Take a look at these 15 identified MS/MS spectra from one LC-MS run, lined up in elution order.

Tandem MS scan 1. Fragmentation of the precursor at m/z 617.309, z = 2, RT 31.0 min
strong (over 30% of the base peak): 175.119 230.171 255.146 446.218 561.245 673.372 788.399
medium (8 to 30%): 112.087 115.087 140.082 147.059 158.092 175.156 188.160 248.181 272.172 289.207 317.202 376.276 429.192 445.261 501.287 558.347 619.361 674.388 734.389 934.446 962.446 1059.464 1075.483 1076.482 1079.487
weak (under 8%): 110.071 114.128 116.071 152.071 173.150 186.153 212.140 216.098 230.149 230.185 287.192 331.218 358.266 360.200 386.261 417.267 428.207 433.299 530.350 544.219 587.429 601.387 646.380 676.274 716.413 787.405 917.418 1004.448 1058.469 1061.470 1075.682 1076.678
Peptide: [+229.1629]-SQLDDC[+71.0371]PR - strong, 90%
Protein match: SAM domain-containing protein SAMSN-1 (SAMSN1, Q9NSI8); Protein's organism: Homo sapiens; Precursor neutral mass: 1232.603 Da
Assignments: {"imm(R-NH3)": 112.087, "y(1)-NH3": 158.092, "y(1)": 175.119, "whole tag": 230.171, "y(2)-NH3": 255.146, "y(2)": 272.172, "a(1)": 289.207, "b(1)": 317.202, "a(2)": 417.267, "y(3)-H2O": 428.207, "y(3)-NH3": 429.192, "b(2)": 445.261, "y(3)": 446.218, "a(3)": 530.350, "y(4)-NH3": 544.219, "b(3)": 558.347, "y(4)": 561.245, "b(4)": 673.372, "y(5)": 676.274, "b(5)": 788.399, "y(7)": 917.418, "a(6)": 934.446, "b(6)": 962.446}

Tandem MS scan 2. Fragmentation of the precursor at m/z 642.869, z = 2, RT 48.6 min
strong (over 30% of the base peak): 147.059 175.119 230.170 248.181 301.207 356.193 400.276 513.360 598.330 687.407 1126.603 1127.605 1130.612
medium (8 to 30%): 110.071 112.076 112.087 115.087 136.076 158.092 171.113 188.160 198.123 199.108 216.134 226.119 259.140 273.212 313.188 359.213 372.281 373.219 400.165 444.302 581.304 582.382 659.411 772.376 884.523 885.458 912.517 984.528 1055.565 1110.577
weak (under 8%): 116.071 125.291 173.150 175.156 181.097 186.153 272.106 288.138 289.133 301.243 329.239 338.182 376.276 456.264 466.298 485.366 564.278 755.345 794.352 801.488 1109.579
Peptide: [+229.1629]-AVLC[+71.0371]PQPTR - strong, 90%
Protein match: Ras-related C3 botulinum toxin substrate 2 (RAC2, P15153); Protein's organism: Homo sapiens; Precursor neutral mass: 1283.723 Da
Assignments: {"imm(R-NH3)": 112.087, "y(1)-NH3": 158.092, "int PT-CO": 171.113, "y(1)": 175.119, "int PT-H2O": 181.097, "int PQ-CO": 198.123, "int PT": 199.108, "int PQ": 226.119, "whole tag": 230.170, "y(2)-NH3": 259.140, "int C[+71.0371]P": 272.106, "a(1)": 273.212, "int LC[+71.0371]": 288.138, "b(1)": 301.207, "y(3)-NH3": 356.193, "a(2)": 372.281, "y(3)": 373.219, "int C[+71.0371]PQ": 400.165, "b(2)": 400.276, "a(3)": 485.366, "b(3)": 513.360, "y(5)-NH3": 581.304, "y(5)": 598.330, "a(4)": 659.411, "b(4)": 687.407, "y(6)-NH3": 755.345, "y(6)": 772.376, "a(6)": 884.523, "y(7)": 885.458, "b(6)": 912.517, "y(8)": 984.528}

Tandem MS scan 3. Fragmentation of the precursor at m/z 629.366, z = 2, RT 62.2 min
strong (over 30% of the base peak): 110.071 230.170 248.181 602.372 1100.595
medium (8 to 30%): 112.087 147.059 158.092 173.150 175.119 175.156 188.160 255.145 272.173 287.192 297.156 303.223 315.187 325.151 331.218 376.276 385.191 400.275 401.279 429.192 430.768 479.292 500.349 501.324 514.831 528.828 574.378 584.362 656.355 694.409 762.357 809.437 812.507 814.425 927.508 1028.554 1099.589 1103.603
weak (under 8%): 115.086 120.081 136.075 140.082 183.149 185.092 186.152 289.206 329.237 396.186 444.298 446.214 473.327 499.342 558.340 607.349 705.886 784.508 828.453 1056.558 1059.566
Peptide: [+229.1629]-TLGTPLC[+71.0371]PR - strong, 90%
Protein match: WD repeat-containing protein 20 (WDR20, Q8TBZ3); Protein's organism: Homo sapiens; Precursor neutral mass: 1256.717 Da
Assignments: {"imm(R-NH3)": 112.087, "y(1)-NH3": 158.092, "y(1)": 175.119, "whole tag": 230.170, "y(2)-NH3": 255.145, "y(2)": 272.173, "a(1)": 303.223, "b(1)": 331.218, "int PLC[+71.0371]": 385.191, "y(3)-NH3": 429.192, "b(2)": 444.298, "y(3)": 446.214, "a(3)": 473.327, "b(3)": 501.324, "a(4)": 574.378, "b(4)-H2O": 584.362, "b(4)": 602.372, "y(5)": 656.355, "a(6)": 784.508, "b(6)": 812.507, "y(7)": 814.425, "y(8)": 927.508}

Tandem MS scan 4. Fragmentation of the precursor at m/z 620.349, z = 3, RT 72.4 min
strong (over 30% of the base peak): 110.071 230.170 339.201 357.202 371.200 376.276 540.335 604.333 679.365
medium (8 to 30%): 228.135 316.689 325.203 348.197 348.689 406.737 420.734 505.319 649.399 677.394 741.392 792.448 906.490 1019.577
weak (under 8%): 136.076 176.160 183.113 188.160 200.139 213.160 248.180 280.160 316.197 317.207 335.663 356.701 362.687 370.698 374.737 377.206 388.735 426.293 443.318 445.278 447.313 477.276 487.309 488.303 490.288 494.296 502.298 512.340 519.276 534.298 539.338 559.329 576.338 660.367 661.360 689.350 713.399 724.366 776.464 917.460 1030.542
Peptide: [+229.1629]-M[+15.9949]LNHVLNIC[+71.0371]EK[+229.1629] - strong, 90%
Protein match: N-alpha-acetyltransferase 50 (NAA50, Q9GZZ1); Protein's organism: Homo sapiens; Precursor neutral mass: 1858.025 Da
Assignments: {"imm(H)": 110.071, "int LN-CO": 200.139, "int VL": 213.160, "int LN": 228.135, "whole tag": 230.170, "b(4)-NH3^2": 362.687, "b(4)^2": 371.200, "y(1)": 376.276, "b(1)": 377.206, "b(5)^2": 420.734, "b(2)-CH4SO": 426.293, "b(6)^2": 477.276, "y(2)-H2O": 487.309, "b(2)": 490.288, "y(2)": 505.319, "b(7)^2": 534.298, "b(3)-CH4SO": 540.335, "a(3)": 576.338, "b(3)": 604.333, "y(3)-H2O": 661.360, "b(4)-CH4SO": 677.394, "y(3)": 679.365, "a(4)": 713.399, "b(4)-NH3": 724.366, "b(4)": 741.392, "b(5)-CH4SO": 776.464, "y(4)": 792.448, "y(5)": 906.490, "y(6)": 1019.577}

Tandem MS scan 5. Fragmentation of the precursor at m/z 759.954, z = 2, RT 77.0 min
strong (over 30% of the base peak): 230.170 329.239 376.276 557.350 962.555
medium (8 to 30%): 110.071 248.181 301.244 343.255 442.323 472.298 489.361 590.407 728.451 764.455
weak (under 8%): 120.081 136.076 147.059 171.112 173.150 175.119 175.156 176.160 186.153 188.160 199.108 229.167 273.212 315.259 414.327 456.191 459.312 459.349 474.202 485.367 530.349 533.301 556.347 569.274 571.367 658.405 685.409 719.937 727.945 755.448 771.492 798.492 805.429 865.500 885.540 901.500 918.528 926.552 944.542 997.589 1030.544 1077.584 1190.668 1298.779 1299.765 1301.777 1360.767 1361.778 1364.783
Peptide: [+229.1629]-VLDPTC[+71.0371]TIK[+229.1629] - strong, 90%
Protein match: U3 small nucleolar RNA-associated protein 15 homolog (UTP15, Q8TED0); Protein's organism: Homo sapiens; Precursor neutral mass: 1517.893 Da
Assignments: {"int PT-CO": 171.112, "int PT": 199.108, "whole tag": 230.170, "a(1)": 301.244, "b(1)": 329.239, "y(1)": 376.276, "a(2)": 414.327, "b(2)": 442.323, "int PTC[+71.0371]T": 474.202, "y(2)": 489.361, "b(3)": 557.350, "y(3)": 590.407, "b(5)": 755.448, "y(4)": 764.455, "y(5)": 865.500, "y(6)-H2O": 944.542, "y(6)": 962.555, "b(7)": 1030.544, "y(7)": 1077.584, "y(8)": 1190.668}

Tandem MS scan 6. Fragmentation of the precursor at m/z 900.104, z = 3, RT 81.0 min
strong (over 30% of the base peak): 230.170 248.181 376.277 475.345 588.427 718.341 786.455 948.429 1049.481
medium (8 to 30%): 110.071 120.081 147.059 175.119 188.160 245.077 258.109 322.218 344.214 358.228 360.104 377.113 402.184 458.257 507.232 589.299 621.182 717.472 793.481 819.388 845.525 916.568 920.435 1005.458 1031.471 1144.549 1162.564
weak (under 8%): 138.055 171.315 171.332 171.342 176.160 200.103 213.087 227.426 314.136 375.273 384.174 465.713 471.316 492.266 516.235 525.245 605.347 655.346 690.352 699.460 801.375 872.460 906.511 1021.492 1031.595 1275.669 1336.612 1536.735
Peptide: [+229.1629]-NNMETETLC[+71.0371]SDEDAQELVK[+229.1629] - strong, 90%
Protein match: Rap guanine nucleotide exchange factor 6 (RAPGEF6, Q8TEU7); Protein's organism: Homo sapiens; Precursor neutral mass: 2697.290 Da
Assignments: {"int AQ": 200.103, "whole tag": 230.170, "int DE": 245.077, "int QE": 258.109, "b(1)": 344.214, "int DED": 360.104, "y(1)": 376.277, "int C[+71.0371]SD": 377.113, "b(2)": 458.257, "y(2)": 475.345, "y(3)": 588.427, "b(3)": 589.299, "y(4)-H2O": 699.460, "y(4)": 717.472, "b(4)": 718.341, "b(5)-H2O": 801.375, "b(5)": 819.388, "y(5)": 845.525, "y(6)": 916.568, "a(6)": 920.435, "b(6)": 948.429, "b(7)-H2O": 1031.471, "y(7)": 1031.595, "b(7)": 1049.481, "b(8)-H2O": 1144.549, "b(8)": 1162.564, "y(9)": 1275.669, "b(9)": 1336.612, "y(11)": 1536.735}

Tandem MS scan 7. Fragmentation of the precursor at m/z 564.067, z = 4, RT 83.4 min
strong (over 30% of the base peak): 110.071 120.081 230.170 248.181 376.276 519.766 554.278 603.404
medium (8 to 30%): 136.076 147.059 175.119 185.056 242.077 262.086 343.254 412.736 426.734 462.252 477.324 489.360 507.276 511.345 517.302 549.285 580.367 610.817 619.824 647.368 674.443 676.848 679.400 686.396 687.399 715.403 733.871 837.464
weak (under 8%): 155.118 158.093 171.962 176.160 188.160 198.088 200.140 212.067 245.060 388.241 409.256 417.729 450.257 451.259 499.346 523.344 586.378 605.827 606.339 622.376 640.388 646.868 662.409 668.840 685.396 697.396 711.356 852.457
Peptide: [+229.1629]-LC[+71.0371]PTHADSLNNLANIK[+229.1629] - strong, 90%
Protein match: UDP-N-acetylglucosamine--peptide N-acetylglucosaminyltransferase 110 kDa subunit (OGT, O15294); Protein's organism: Homo sapiens; Precursor neutral mass: 2252.239 Da
Assignments: {"imm(H)": 110.071, "whole tag": 230.170, "b(1)": 343.254, "y(1)": 376.276, "b(5)-H2O^2": 417.729, "b(5)^2": 426.734, "b(6)^2": 462.252, "y(2)": 489.360, "b(2)": 517.302, "b(7)^2": 519.766, "b(8)-H2O^2": 554.278, "y(3)-NH3": 586.378, "y(3)": 603.404, "b(9)-H2O^2": 610.817, "b(9)^2": 619.824, "y(4)": 674.443, "b(10)^2": 676.848, "b(4)-H2O": 697.396, "b(4)": 715.403, "b(11)^2": 733.871, "b(5)": 852.457}

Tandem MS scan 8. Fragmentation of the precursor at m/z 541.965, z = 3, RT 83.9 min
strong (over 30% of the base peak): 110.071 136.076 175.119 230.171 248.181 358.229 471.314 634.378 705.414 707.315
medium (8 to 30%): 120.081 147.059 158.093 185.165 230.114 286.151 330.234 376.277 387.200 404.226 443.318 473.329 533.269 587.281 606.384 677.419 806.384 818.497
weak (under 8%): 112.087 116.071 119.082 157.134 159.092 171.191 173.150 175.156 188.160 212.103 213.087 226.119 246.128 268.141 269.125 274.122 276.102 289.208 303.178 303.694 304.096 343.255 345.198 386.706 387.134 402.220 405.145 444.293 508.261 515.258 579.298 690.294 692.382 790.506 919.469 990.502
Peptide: [+229.1629]-QLYALVC[+71.0371]ETQR - strong, 90%
Protein match: 28S rRNA (cytosine-C(5))-methyltransferase (NSUN5, Q96P11); Protein's organism: Homo sapiens; Precursor neutral mass: 1622.873 Da
Assignments: {"imm(R-NH3)": 112.087, "imm(Y)": 136.076, "y(1)-NH3": 158.093, "y(1)": 175.119, "int TQ-H2O": 212.103, "int TQ": 230.114, "whole tag": 230.171, "int VC[+71.0371]-CO": 246.128, "int VC[+71.0371]": 274.122, "int C[+71.0371]E-CO": 276.102, "y(2)-NH3": 286.151, "y(2)": 303.178, "int C[+71.0371]E": 304.096, "a(1)": 330.234, "b(1)": 358.229, "int C[+71.0371]ET-H2O": 387.134, "y(3)-NH3": 387.200, "y(3)": 404.226, "int C[+71.0371]ET": 405.145, "a(2)": 443.318, "b(2)": 471.314, "y(4)-H2O": 515.258, "y(4)": 533.269, "a(3)": 606.384, "b(3)": 634.378, "a(4)": 677.419, "y(5)-NH3": 690.294, "b(4)": 705.414, "y(5)": 707.315, "a(5)": 790.506, "y(6)": 806.384, "b(5)": 818.497, "y(7)": 919.469, "y(8)": 990.502}

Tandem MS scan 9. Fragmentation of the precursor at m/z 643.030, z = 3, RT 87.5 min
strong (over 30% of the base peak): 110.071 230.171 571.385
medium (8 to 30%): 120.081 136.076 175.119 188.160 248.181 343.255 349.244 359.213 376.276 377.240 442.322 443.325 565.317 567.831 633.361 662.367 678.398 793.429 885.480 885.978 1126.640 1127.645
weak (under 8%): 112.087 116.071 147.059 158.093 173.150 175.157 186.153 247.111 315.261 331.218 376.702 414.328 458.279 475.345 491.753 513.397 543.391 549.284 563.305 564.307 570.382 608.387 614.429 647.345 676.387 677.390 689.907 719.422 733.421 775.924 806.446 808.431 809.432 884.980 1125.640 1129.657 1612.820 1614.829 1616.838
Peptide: [+229.1629]-FSTLDK[+229.1629]DISC[+71.0371]LR - strong, 90%
Protein match: Globoside alpha-1,3-N-acetylgalactosaminyltransferase 1 (GBGT1, Q8N5D6); Protein's organism: Homo sapiens; Precursor neutral mass: 1926.068 Da
Assignments: {"imm(R-NH3)": 112.087, "imm(F)": 120.081, "y(1)-NH3": 158.093, "y(1)": 175.119, "whole tag": 230.171, "a(1)": 349.244, "b(1)": 377.240, "y(4)": 549.284, "b(3)": 565.317, "y(7)^2": 567.831, "b(7)^2": 633.361, "y(5)": 662.367, "b(4)": 678.398, "b(8)^2": 689.907, "b(9)^2": 733.421, "y(11)^2": 775.924, "b(5)": 793.429}

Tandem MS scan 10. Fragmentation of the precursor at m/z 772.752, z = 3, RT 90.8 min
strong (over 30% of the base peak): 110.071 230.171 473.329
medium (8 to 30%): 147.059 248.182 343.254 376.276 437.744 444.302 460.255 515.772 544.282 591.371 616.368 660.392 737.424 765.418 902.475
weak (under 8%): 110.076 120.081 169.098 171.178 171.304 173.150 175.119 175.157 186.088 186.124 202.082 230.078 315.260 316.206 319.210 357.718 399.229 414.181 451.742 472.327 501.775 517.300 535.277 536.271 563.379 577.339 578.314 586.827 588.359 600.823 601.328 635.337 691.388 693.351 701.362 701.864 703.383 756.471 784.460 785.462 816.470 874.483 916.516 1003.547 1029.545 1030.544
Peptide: [+229.1629]-LTFC[+71.0371]HQGLSNVLDDPK[+229.1629] - strong, 90%
Protein match: Dipeptidyl peptidase 9 (DPP9, Q86TI2); Protein's organism: Homo sapiens; Precursor neutral mass: 2315.234 Da
Assignments: {"imm(H)": 110.071, "imm(F)": 120.081, "int QG": 186.088, "int SN": 202.082, "whole tag": 230.171, "a(1)": 315.260, "b(1)": 343.254, "y(1)": 376.276, "b(2)": 444.302, "b(5)^2": 451.742, "y(2)": 473.329, "b(6)^2": 515.772, "b(7)-H2O^2": 535.277, "b(7)^2": 544.282, "a(3)": 563.379, "y(3)": 588.359, "b(3)": 591.371, "b(8)^2": 600.823, "b(8)^2 M+1": 601.328, "b(9)-H2O^2": 635.337, "b(10)^2": 701.362, "y(4)": 703.383, "a(4)": 737.424, "b(4)": 765.418, "y(5)": 816.470, "a(5)": 874.483, "b(5)": 902.475, "b(6)": 1030.544}

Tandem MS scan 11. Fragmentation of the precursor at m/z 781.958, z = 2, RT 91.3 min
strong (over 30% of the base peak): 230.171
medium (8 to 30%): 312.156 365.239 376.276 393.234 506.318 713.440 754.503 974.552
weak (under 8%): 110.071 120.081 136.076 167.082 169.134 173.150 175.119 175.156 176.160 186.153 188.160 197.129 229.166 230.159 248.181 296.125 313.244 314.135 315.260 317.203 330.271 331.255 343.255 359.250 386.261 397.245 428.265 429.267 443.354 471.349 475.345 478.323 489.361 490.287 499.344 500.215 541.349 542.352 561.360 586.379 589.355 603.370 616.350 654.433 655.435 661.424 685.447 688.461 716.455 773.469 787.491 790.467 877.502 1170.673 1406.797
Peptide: [+229.1629]-YPVPSEWVK[+229.1629] - strong, 90%
Share of listed intensity explained: 54%; Protein match: Stonin-2 (STON2, Q8WXE9); Protein's organism: Homo sapiens; Precursor neutral mass: 1561.901 Da; Order not shown by the fragments: none
Assignments: {"imm(Y)": 136.076, "whole tag": 230.171, "int PSE-H2O": 296.125, "int PSE": 314.135, "y(1)-NH3": 359.250, "a(1)": 365.239, "y(1)": 376.276, "b(1)": 393.234, "y(2)": 475.345, "b(2)": 490.287, "int PSEW": 500.215, "a(3)": 561.360, "b(3)": 589.355, "y(3)": 661.424, "y(4)": 790.467, "y(5)": 877.502, "y(6)": 974.552, "y(8)": 1170.673}

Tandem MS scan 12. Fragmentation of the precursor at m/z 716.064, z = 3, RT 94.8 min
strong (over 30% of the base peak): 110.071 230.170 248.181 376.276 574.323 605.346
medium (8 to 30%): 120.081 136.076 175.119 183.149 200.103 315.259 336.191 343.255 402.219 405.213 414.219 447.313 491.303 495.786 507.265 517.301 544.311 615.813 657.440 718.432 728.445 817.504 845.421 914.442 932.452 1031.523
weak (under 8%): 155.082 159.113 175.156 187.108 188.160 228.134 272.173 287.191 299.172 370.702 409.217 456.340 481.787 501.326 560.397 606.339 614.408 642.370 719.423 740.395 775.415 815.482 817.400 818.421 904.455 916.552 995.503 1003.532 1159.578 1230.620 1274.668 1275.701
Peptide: [+229.1629]-LC[+71.0371]GPC[+71.0371]SVQAVVLNDK[+229.1629] - strong, 90%
Protein match: M-phase phosphoprotein 8 (MPHOSPH8, Q99549); Protein's organism: Homo sapiens; Precursor neutral mass: 2145.170 Da
Assignments: {"whole tag": 230.170, "int VQA": 299.172, "a(1)": 315.259, "b(1)": 343.255, "y(1)": 376.276, "y(2)": 491.303, "b(2)": 517.301, "b(3)": 574.323, "y(3)": 605.346, "y(4)": 718.432, "y(5)": 817.504, "b(5)": 845.421, "a(6)": 904.455, "b(6)-H2O": 914.442, "b(6)": 932.452, "a(7)": 1003.532, "b(7)": 1031.523, "b(8)": 1159.578, "b(9)": 1230.620}

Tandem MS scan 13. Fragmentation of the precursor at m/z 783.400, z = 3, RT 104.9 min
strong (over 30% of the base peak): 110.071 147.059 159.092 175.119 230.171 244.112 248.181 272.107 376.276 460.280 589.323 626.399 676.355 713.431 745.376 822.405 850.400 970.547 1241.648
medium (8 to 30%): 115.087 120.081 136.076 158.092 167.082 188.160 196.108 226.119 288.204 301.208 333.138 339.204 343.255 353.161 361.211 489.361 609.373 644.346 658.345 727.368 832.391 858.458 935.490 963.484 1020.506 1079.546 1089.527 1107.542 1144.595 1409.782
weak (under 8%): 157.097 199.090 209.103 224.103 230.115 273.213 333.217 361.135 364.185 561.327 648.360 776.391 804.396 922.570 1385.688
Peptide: [+229.1629]-MVESC[+71.0371]LGSPC[+71.0371]WASPQLLR - strong, 90%
Protein match: Ribosomal biogenesis protein LAS1L (LAS1L, Q9Y4W2); Protein's organism: Homo sapiens; Precursor neutral mass: 2347.178 Da
Assignments: {"y(1)-NH3": 158.092, "imm(W)": 159.092, "y(1)": 175.119, "int PQ": 226.119, "whole tag": 230.171, "int PC[+71.0371]-CO": 244.112, "int PC[+71.0371]": 272.107, "y(2)": 288.204, "int C[+71.0371]W-CO": 333.138, "a(1)": 333.217, "int PQL": 339.204, "int C[+71.0371]W": 361.135, "b(1)": 361.211, "b(2)": 460.280, "a(3)": 561.327, "b(3)": 589.323, "y(5)-NH3": 609.373, "y(5)": 626.399, "a(4)": 648.360, "b(4)-H2O": 658.345, "b(4)": 676.355, "y(6)": 713.431, "a(5)": 822.405, "b(5)-H2O": 832.391, "b(5)": 850.400, "a(6)": 935.490, "b(6)": 963.484, "y(8)": 970.547, "b(7)": 1020.506, "a(8)": 1079.546, "b(8)-H2O": 1089.527, "b(8)": 1107.542, "y(9)": 1144.595, "y(10)": 1241.648}

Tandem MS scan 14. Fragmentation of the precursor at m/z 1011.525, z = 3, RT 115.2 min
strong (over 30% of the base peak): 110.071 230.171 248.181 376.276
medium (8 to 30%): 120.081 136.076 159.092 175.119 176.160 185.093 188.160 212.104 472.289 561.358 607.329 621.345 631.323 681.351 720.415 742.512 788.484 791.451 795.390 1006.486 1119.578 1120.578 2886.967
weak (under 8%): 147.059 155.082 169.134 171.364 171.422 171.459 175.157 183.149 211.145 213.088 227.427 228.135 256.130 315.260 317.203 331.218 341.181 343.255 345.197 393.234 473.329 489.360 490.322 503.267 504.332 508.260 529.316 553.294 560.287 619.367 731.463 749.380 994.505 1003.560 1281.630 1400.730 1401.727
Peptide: [+229.1629]-DYIC[+71.0371]PNIWLEYGQYSVGGIGQK[+229.1629] - strong, 90%
Protein match: Spliceosome associated factor 3, U4/U6 recycling protein (SART3, Q15020); Protein's organism: Homo sapiens; Precursor neutral mass: 3031.553 Da
Assignments: {"imm(Y)": 136.076, "imm(W)": 159.092, "int GGI": 228.135, "whole tag": 230.171, "a(1)": 317.203, "b(1)": 345.197, "y(1)": 376.276, "y(2)": 504.332, "b(2)": 508.260, "y(3)": 561.358, "b(3)": 621.345, "y(5)": 731.463, "y(6)": 788.484, "b(4)": 795.390, "b(6)": 1006.486, "b(7)": 1119.578, "b(7) M+1": 1120.578, "b(9)-H2O": 1400.730, "b(9)-H2O M+1": 1401.727}

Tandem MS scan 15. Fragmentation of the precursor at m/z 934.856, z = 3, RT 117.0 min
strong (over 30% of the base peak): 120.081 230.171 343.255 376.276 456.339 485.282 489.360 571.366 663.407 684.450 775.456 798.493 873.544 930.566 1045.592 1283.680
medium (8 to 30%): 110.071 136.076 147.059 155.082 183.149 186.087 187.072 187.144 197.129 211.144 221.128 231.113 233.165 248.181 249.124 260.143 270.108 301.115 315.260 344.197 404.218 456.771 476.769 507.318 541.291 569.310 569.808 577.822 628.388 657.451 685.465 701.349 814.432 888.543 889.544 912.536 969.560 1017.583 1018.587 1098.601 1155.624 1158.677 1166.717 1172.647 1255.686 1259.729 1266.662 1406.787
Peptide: [+229.1629]-LIDLNNGEGQIFTIDGPLC[+71.0371]LK[+229.1629] - strong, 90%
Protein match: Integrator complex subunit 14 (INTS14, Q96SY0); Protein's organism: Homo sapiens; Precursor neutral mass: 2801.546 Da
Assignments: {"imm(F)": 120.081, "int GP": 155.082, "int PL-CO": 183.149, "int GQ": 186.087, "int GE": 187.072, "int PL": 211.144, "int FT-CO": 221.128, "whole tag": 230.171, "int FT-H2O": 231.113, "int FT": 249.124, "int DGP": 270.108, "int NGE": 301.115, "a(1)": 315.260, "b(1)": 343.255, "y(1)": 376.276, "b(2)": 456.339, "y(2)": 489.360, "b(3)": 571.366, "y(3)": 663.407, "b(4)": 684.450, "b(5)": 798.493, "y(5)": 873.544, "b(6)": 912.536, "y(6)": 930.566, "b(7)": 969.560, "y(7)": 1045.592, "b(8)": 1098.601, "b(9)": 1155.624, "y(8)": 1158.677, "a(10)": 1255.686, "y(9)": 1259.729, "b(10)-NH3": 1266.662, "b(10)": 1283.680, "y(10)": 1406.787}

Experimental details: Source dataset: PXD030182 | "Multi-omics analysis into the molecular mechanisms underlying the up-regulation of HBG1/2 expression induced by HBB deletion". The analysed material came from Homo sapiens. The sample: strain: HUDEP2; material: cells; mixed conditions: wild type and HBB knockout. The protease used was trypsin. Acquisition: HCD on LTQ Orbitrap.